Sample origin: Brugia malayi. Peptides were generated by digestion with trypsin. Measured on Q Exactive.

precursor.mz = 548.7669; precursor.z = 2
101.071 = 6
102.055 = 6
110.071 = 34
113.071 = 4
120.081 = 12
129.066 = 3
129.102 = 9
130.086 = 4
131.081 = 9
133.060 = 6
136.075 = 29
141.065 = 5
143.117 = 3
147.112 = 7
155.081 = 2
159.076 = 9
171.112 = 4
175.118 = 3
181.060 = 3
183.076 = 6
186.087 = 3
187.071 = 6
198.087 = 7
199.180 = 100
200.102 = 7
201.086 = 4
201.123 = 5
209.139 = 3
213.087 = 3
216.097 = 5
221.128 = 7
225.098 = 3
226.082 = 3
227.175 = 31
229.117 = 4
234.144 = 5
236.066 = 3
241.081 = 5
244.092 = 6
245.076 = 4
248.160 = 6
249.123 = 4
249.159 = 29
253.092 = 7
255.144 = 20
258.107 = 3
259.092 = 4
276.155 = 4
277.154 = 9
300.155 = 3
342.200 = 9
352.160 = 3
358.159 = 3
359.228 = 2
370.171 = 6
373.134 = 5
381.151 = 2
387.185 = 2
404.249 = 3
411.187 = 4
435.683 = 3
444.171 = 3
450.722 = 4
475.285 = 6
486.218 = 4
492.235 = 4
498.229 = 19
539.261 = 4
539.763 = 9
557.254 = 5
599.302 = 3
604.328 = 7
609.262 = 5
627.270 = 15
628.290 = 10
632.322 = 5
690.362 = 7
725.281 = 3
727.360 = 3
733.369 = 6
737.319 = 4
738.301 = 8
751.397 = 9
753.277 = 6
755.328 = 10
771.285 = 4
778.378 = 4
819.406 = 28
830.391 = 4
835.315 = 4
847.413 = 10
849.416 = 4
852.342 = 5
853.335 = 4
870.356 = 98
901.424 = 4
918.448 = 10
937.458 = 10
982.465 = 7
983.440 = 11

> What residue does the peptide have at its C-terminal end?
Valine [V].

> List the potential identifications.
LIDQEGADHV (confidence 99%)

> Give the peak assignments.
y2 (255.144) | y3 (370.171) | y5 (498.229) | y6 (627.270) | y7 (755.328) | y8 (870.356) | y8 2+ (435.683) | y9 (983.440) | b2 (227.175) | b3 (342.200) | b5 (599.302) | b7 (727.360) | y3-H2O (352.160) | y6-H2O (609.262) | y7-H2O (737.319) | y7-NH3 (738.301) | y8-H2O (852.342) | y8-NH3 (853.335) | a2 (199.180) | p-H2O 2+ (539.763) | int GA (129.066) | int EG-CO (159.076) | int EG (187.071) | int ID-CO (201.123) | int DQ-CO (216.097) | int DH-CO (225.098) | int ID (229.117) | int DQ (244.092) | int DH (253.092) | int QE (258.107) | int DQE (373.134) | int GADH (381.151) | int IDQE (486.218) | Q immonium (101.071) | E immonium (102.055) | H immonium (110.071)
Another precursor seems to contribute: AQEDLAVANTNLEEK/3 at m/z 548.94, with y1 (147.112) | b2 (200.102) | y2 (276.155) | b4 (444.171) | b5 (557.254) | b6 (628.290) | y5 (632.322) | y6 (733.369) | y7 (847.413) | y8 (918.448)